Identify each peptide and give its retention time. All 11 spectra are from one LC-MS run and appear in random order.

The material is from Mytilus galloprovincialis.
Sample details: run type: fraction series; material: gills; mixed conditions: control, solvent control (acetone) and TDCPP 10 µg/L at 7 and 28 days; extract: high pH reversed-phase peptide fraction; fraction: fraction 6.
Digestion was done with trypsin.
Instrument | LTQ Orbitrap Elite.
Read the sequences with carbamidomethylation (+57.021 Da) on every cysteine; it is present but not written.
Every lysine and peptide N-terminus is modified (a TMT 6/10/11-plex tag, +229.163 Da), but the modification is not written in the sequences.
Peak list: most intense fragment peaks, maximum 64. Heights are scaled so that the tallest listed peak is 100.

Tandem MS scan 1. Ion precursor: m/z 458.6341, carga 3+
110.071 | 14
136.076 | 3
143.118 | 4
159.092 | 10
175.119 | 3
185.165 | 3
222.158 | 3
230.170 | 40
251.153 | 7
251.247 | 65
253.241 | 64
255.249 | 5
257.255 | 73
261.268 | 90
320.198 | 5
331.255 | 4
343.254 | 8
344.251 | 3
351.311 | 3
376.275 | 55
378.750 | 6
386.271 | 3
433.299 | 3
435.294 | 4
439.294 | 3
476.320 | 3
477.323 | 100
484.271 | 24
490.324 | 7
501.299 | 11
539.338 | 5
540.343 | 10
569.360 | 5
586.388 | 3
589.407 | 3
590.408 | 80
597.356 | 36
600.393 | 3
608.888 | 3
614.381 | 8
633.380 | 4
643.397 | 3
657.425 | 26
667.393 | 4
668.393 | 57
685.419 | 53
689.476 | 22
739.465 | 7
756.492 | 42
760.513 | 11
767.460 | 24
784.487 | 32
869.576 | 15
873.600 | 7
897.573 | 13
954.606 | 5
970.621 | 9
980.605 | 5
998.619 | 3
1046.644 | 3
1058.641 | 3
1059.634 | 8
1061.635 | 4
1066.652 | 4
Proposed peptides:
* RDIAVLTK 99%
Peak identities: 477.323 [y(2)]; 590.408 [y(3)]; 668.393 [b(4)-NH3]; 376.275 [y(1)]; 685.419 [b(4)]; 756.492 [a(5)]; 230.170 [cleaved tag]; 597.356 [b(3)-NH3]; 784.487 [b(5)]; 657.425 [a(4)]; 767.460 [b(5)-NH3]; 484.271 [b(2)-NH3]; 689.476 [y(4)]; 869.576 [a(6)]; 897.573 [b(6)]; 501.299 [b(2)]; 760.513 [y(5)]; 970.621 [y(7)-H2O]; 614.381 [b(3)]; 251.153 [b(2) 2+]; 873.600 [y(6)]; 980.605 [b(7)-H2O]; 998.619 [b(7)]; 386.271 [b(1)]; 586.388 [a(3)]
Elution time: 86.1 minutes

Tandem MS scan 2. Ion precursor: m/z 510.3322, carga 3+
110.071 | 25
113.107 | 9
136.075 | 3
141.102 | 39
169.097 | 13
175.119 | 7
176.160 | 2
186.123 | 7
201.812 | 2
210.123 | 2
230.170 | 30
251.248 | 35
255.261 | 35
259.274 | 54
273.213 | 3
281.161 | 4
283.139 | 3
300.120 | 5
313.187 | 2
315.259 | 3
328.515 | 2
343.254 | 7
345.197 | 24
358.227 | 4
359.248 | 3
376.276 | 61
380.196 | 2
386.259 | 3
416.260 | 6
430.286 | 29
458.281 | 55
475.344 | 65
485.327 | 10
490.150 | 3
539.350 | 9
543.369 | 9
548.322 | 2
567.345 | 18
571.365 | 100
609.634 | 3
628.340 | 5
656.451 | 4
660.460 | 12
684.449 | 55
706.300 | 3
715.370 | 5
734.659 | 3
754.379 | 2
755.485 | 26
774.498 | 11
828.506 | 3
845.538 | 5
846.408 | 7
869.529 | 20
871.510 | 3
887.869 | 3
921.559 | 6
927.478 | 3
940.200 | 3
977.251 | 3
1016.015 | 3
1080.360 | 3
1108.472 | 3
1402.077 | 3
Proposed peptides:
* DLIIAERLK 99%
Peak identities: 571.365 [b(3)]; 376.276 [y(1)]; 458.281 [b(2)]; 684.449 [b(4)]; 230.170 [cleaved tag]; 430.286 [a(2)]; 755.485 [b(5)]; 345.197 [b(1)]; 774.498 [y(4)]; 543.369 [a(3)]; 845.538 [y(5)]; 656.451 [a(4)]; 359.248 [y(1)-NH3]; 828.506 [y(5)-NH3]
Elution time: 96.8 minutes

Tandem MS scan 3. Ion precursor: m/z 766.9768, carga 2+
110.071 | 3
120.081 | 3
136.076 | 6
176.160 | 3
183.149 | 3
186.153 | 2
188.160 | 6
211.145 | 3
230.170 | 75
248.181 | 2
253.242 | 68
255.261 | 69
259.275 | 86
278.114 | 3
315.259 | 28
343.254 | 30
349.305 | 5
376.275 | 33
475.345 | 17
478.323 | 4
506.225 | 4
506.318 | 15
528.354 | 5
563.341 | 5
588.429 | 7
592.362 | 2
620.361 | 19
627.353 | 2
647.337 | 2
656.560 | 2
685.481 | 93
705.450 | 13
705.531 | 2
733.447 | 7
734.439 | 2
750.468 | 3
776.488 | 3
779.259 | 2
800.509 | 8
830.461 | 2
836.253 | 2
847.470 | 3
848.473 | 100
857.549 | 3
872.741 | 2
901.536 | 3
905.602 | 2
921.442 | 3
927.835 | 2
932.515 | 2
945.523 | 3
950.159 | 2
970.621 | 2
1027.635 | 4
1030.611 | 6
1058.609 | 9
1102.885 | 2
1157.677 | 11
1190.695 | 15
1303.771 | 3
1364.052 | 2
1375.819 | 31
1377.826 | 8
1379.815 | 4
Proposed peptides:
* LYGGLDPLVK 99%
Peak identities: 848.473 [b(6)]; 685.481 [y(4)]; 230.170 [cleaved tag]; 376.275 [y(1)]; 343.254 [b(1)]; 315.259 [a(1)]; 620.361 [b(4)]; 475.345 [y(2)]; 506.318 [b(2)]; 1190.695 [y(9)]; 705.450 [a(5)]; 1157.677 [b(9)]; 1058.609 [b(8)]; 800.509 [y(5)]; 733.447 [b(5)]; 588.429 [y(3)]; 1030.611 [a(8)]; 136.076 [immonium Y]; 563.341 [b(3)]; 478.323 [a(2)]; 1027.635 [y(8)]; 278.114 [int(YGG)]; 945.523 [b(7)]; 183.149 [int(PL-CO)]; 211.145 [int(PL)]; 970.621 [y(7)]; 830.461 [b(6)-H2O]; 592.362 [a(4)]
Elution time: 157.7 minutes

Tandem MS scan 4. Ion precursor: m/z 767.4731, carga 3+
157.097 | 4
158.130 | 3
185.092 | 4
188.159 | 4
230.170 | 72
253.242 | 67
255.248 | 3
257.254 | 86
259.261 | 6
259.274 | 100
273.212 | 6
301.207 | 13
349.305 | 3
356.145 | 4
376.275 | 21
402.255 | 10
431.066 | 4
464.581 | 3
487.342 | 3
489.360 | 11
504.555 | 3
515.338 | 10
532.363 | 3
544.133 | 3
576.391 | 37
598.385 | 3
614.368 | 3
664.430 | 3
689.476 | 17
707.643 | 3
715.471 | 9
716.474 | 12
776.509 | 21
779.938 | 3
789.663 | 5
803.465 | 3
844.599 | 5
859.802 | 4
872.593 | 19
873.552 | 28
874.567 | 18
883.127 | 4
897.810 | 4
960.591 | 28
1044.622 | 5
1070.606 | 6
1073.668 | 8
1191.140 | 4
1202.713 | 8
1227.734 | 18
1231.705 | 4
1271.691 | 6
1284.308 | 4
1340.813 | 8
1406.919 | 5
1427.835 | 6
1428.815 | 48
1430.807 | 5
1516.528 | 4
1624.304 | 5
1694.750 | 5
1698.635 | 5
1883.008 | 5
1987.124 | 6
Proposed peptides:
* ATLKPEEISPSISLK 99%
Peak identities: 230.170 [cleaved tag]; 1428.815 [y(11)]; 576.391 [y(3)]; 960.591 [y(7)]; 873.552 [y(6)]; 776.509 [y(5)]; 376.275 [y(1)]; 872.593 [b(4)]; 1227.734 [b(7)]; 689.476 [y(4)]; 301.207 [b(1)]; 489.360 [y(2)]; 402.255 [b(2)]; 515.338 [b(3)]; 1202.713 [y(9)]; 1340.813 [b(8)]; 1073.668 [y(8)]; 1427.835 [b(9)]; 273.212 [a(1)]; 844.599 [a(4)]; 356.145 [int(PEE)]; 487.342 [a(3)]; 614.368 [b(7) 2+]
Elution time: 133.4 minutes

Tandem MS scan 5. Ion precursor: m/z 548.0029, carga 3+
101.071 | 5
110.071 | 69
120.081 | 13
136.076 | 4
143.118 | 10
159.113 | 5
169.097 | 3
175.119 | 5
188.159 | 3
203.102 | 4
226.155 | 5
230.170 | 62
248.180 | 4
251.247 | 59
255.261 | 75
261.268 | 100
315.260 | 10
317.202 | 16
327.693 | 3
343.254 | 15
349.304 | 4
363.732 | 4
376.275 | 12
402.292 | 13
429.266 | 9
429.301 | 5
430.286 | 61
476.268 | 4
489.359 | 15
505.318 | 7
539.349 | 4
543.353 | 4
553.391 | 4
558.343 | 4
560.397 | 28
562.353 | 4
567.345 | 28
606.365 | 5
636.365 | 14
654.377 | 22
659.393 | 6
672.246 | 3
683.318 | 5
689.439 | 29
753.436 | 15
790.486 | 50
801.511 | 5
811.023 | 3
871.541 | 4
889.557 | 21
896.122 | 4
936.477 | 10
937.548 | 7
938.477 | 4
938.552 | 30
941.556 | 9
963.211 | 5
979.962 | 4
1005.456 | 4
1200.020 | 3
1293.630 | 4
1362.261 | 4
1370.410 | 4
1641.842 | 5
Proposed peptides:
* SIHSVVTEAKL 99%
Peak identities: 110.071 [immonium H]; 230.170 [cleaved tag]; 430.286 [b(2)]; 790.486 [y(5)]; 689.439 [y(4)]; 567.345 [b(3)]; 560.397 [y(3)]; 654.377 [b(4)]; 889.557 [y(6)]; 317.202 [b(1)]; 489.359 [y(2)]; 636.365 [b(4)-H2O]; 402.292 [a(2)]; 659.393 [int(TEAK)]; 429.301 [int(AK)]; 539.349 [a(3)]; 871.541 [y(6)-H2O]; 558.343 [int(EAK)]; 327.693 [b(4) 2+]
Elution time: 101.2 minutes

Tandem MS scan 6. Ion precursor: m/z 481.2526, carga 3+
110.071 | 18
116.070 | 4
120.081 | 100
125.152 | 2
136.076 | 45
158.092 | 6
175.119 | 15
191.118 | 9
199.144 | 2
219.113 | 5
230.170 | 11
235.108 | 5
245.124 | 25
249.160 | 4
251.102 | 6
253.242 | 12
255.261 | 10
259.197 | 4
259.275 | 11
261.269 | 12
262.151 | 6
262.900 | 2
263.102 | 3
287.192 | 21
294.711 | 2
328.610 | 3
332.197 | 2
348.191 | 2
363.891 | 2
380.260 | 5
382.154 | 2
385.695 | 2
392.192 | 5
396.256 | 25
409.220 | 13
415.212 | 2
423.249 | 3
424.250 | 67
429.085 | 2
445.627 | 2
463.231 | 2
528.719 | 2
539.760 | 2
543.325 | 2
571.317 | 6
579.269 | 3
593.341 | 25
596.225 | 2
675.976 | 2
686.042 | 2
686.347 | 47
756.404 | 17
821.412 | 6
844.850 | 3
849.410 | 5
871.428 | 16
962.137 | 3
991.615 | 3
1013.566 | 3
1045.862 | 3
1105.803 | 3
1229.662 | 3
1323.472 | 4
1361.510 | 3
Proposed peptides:
* GHFDYIAFSR 99%
Peak identities: 120.081 [immonium F]; 424.250 [b(2)]; 686.347 [b(4)]; 136.076 [immonium Y]; 245.124 [y(2)-NH3]; 593.341 [y(5)]; 396.256 [a(2)]; 287.192 [b(1)]; 110.071 [immonium H]; 756.404 [y(6)]; 871.428 [y(7)]; 175.119 [y(1)]; 409.220 [y(3)]; 230.170 [cleaved tag]; 191.118 [int(AF-CO)]; 158.092 [y(1)-NH3]; 262.151 [y(2)]; 821.412 [a(5)]; 571.317 [b(3)]; 392.192 [y(3)-NH3]; 219.113 [int(AF)]; 849.410 [b(5)]; 235.108 [int(FS)]; 259.197 [a(1)]; 263.102 [int(FD)]; 463.231 [y(4)-NH3]; 543.325 [a(3)]; 332.197 [int(IAF)]; 348.191 [int(YIA)]
Elution time: 107.1 minutes

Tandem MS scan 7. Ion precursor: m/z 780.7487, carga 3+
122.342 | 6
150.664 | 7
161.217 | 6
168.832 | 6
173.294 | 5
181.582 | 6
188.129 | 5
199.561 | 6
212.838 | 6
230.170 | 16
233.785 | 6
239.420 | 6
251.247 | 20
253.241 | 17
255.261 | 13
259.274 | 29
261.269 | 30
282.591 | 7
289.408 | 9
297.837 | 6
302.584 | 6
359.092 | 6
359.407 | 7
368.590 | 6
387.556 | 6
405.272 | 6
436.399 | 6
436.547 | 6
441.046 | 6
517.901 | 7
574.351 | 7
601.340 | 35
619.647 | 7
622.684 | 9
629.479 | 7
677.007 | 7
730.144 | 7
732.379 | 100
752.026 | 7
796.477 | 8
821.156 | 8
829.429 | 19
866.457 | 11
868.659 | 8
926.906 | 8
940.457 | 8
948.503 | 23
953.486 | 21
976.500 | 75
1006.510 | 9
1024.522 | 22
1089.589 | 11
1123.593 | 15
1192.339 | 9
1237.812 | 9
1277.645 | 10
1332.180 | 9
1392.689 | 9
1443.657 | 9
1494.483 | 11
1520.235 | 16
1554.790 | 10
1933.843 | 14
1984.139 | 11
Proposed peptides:
* LEEMPFLQVASFNDNK 99%
Peak identities: 732.379 [b(4)]; 976.500 [b(6)]; 601.340 [b(3)]; 948.503 [a(6)]; 1024.522 [y(7)]; 953.486 [y(6)]; 829.429 [b(5)]; 230.170 [cleaved tag]; 1123.593 [y(8)]; 1089.589 [b(7)]; 866.457 [y(5)]; 1006.510 [y(7)-H2O]
Elution time: 201.5 minutes

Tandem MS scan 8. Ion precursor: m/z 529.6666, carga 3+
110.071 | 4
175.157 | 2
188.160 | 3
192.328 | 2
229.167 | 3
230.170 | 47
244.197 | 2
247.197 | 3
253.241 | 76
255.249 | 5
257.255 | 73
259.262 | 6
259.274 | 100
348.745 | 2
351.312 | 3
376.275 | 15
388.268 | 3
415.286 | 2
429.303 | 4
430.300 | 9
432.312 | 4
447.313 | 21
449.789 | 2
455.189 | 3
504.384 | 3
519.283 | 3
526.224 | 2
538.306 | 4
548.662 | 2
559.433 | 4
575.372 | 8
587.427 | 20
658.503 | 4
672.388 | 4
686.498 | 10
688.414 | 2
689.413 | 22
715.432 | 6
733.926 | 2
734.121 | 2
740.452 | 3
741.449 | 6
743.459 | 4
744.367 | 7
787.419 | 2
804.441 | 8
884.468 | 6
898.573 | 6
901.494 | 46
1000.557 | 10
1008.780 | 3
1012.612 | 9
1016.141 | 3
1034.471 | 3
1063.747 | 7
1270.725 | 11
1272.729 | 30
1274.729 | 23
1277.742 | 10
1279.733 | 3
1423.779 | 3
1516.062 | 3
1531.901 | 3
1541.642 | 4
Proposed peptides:
* KVPDNQAK 99%
Peak identities: 230.170 [cleaved tag]; 901.494 [y(6)]; 689.413 [y(4)]; 447.313 [y(2)]; 587.427 [b(1)]; 376.275 [y(1)]; 1000.557 [y(7)]; 686.498 [b(2)]; 1012.612 [b(5)]; 575.372 [y(3)]; 804.441 [y(5)]; 898.573 [b(4)]; 884.468 [y(6)-NH3]; 559.433 [a(1)]; 429.303 [y(2)-H2O]; 672.388 [y(4)-NH3]; 658.503 [a(2)]; 455.189 [int(PDNQ)]; 449.789 [b(4) 2+]; 526.224 [int(PDNQA)]; 787.419 [y(5)-NH3]
Elution time: 47.7 minutes

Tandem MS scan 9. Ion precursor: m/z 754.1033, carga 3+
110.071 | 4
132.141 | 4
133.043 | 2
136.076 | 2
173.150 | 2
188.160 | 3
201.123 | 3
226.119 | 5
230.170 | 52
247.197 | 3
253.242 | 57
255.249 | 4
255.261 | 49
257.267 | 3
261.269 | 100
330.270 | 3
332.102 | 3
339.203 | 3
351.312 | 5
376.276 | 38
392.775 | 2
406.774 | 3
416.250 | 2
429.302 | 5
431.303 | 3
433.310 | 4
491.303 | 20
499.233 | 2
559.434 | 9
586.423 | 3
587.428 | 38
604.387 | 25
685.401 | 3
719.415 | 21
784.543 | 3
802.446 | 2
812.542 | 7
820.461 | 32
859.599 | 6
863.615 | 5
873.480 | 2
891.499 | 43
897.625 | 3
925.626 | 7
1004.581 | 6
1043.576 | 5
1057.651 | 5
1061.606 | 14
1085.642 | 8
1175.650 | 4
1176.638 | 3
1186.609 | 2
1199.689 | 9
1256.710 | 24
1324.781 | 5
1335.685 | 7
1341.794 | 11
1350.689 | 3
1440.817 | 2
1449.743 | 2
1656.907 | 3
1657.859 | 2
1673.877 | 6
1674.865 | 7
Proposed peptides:
* KPQLCNGLATDIDK 99%
Peak identities: 230.170 [cleaved tag]; 891.499 [y(6)]; 587.428 [b(1)]; 376.276 [y(1)]; 820.461 [y(5)]; 604.387 [y(3)]; 1256.710 [b(7)]; 719.415 [y(4)]; 491.303 [y(2)]; 1061.606 [y(8)]; 559.434 [a(1)]; 1199.689 [b(6)]; 1085.642 [b(5)]; 925.626 [b(4)]; 812.542 [b(3)]; 1335.685 [y(10)]; 1004.581 [y(7)]; 1673.877 [y(13)]; 226.119 [int(PQ)]; 1175.650 [y(9)]; 332.102 [int(CNG)]; 897.625 [a(4)]; 406.774 [b(3) 2+]; 784.543 [a(3)]; 685.401 [b(8) 2+]; 1656.907 [b(11)]; 339.203 [int(PQL)]; 499.233 [int(PQLC)]; 133.043 [immonium C(cam)]; 873.480 [y(6)-H2O]; 802.446 [y(5)-H2O]
Elution time: 112.0 minutes

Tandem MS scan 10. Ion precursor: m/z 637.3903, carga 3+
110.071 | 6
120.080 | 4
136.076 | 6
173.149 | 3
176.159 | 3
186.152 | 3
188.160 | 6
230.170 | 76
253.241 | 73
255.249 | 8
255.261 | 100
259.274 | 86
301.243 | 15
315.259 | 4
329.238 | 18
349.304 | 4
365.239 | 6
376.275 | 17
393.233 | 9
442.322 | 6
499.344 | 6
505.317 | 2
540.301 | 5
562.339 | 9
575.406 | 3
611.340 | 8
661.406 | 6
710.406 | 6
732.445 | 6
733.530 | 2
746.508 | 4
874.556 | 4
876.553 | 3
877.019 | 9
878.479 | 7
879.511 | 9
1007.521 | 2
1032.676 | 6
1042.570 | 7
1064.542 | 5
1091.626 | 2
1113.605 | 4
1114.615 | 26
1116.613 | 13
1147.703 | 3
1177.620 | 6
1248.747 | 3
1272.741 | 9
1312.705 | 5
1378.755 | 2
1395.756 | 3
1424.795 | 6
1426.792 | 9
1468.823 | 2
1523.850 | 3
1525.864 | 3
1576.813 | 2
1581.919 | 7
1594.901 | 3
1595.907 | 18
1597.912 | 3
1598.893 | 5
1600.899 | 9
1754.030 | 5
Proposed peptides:
* VLGYTDEGIKK 99%
Peak identities: 230.170 [cleaved tag]; 329.238 [b(1)]; 376.275 [y(1)]; 301.243 [a(1)]; 878.479 [b(6)]; 1581.919 [y(10)]; 136.076 [immonium Y]; 442.322 [b(2)]; 1032.676 [y(5)]; 1177.620 [b(9)]; 499.344 [b(3)]; 1064.542 [b(8)]; 1248.747 [y(7)]; 1147.703 [y(6)]; 1007.521 [b(7)]; 1468.823 [y(9)]; 733.530 [y(2)]
Elution time: 109.8 minutes

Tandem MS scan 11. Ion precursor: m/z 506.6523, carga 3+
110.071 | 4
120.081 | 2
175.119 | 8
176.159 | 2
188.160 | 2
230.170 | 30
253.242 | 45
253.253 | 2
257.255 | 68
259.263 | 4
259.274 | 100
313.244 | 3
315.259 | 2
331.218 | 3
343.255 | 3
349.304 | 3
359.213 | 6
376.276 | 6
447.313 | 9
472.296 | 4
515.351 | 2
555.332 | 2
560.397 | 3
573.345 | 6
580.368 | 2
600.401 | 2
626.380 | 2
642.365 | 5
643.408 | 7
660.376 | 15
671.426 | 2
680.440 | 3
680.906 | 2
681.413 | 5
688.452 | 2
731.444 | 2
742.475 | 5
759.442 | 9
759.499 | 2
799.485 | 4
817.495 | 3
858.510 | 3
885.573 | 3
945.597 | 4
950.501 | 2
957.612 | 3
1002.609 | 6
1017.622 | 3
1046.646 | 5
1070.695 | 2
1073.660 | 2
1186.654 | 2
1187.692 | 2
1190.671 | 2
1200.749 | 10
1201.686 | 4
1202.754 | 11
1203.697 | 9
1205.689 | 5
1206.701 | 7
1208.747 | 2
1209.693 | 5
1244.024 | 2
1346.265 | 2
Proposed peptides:
* ELTSVVQKR 99%
Peak identities: 230.170 [cleaved tag]; 660.376 [b(4)]; 759.442 [b(5)]; 175.119 [y(1)]; 643.408 [y(3)-NH3]; 573.345 [b(3)]; 359.213 [b(1)]; 742.475 [y(4)-NH3]; 642.365 [b(4)-H2O]; 1046.646 [y(7)]; 945.597 [y(6)]; 472.296 [b(2)]; 858.510 [b(6)]; 331.218 [a(1)]; 731.444 [a(5)]; 759.499 [y(4)]; 580.368 [y(8) 2+]; 555.332 [b(3)-H2O]; 515.351 [y(2)-NH3]
Elution time: 79.9 minutes